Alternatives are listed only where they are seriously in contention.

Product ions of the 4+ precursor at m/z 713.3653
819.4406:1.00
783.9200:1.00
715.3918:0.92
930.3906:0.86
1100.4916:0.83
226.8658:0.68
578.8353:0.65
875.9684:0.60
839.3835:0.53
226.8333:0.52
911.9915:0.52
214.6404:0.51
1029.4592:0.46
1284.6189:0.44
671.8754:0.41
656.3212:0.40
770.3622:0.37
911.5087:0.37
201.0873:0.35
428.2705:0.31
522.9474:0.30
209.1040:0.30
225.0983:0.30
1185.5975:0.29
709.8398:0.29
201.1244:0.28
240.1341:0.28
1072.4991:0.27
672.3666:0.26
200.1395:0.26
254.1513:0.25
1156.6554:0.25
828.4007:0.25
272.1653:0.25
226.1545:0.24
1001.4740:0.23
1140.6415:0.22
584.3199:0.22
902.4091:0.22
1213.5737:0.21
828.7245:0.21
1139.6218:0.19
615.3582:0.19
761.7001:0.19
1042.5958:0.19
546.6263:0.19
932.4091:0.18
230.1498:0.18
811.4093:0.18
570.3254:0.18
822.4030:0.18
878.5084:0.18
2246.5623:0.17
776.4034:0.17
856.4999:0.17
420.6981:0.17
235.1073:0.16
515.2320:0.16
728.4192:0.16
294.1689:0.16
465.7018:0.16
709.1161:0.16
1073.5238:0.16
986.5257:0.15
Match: C(+39.99)SGRIVGGC(+57.02)VAIAHSWPWQISLRTR
Confidence: speculative, 35%
Neutral mass: 2849.432 Da
Identified fragments: 819.4406 y13++, 783.9200 y12++, 715.3918 y11++, 930.3906 b9+, 1100.4916 b11+, 578.8353 y9++, 875.9684 y14++, 839.3835 b16-NH3++, 1029.4592 b10+, 1284.6189 b13+, 671.8754 y10++, 656.3212 b6+, 770.3622 b8+, 911.5087 y15++, 522.9474 y12+++, 209.1040 internal AH, 225.0983 internal HS, 201.1244 internal IS, 1072.4991 a11+, 1156.6554 y9+, 584.3199 y14+++, 1213.5737 b12+, 1139.6218 y9-NH3+, 615.3582 y5-NH3+, 1042.5958 y8-NH3+, 546.6263 y13+++, 570.3254 y9-NH3++, 856.4999 y7-NH3+, 515.2320 b10++, 465.7018 b9++, 709.1161 prec-NH3++++

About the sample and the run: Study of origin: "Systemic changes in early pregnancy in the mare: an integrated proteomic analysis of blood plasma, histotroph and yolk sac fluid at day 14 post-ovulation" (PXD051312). The sample is from Equus caballus. The study examines systemic proteome changes in early equine pregnancy by comparing blood plasma from pregnant and non-pregnant Thoroughbred mares at day 14 after ovulation. Plasma results were aligned with proteomes of uterine fluid (histotroph) and conceptus yolk sac fluid from 14-day pregnant mares. Sample details: health: non-pregnant; time: day 14 post-ovulation. The digest was prepared with trypsin. Tandem mass spectra were obtained by HCD.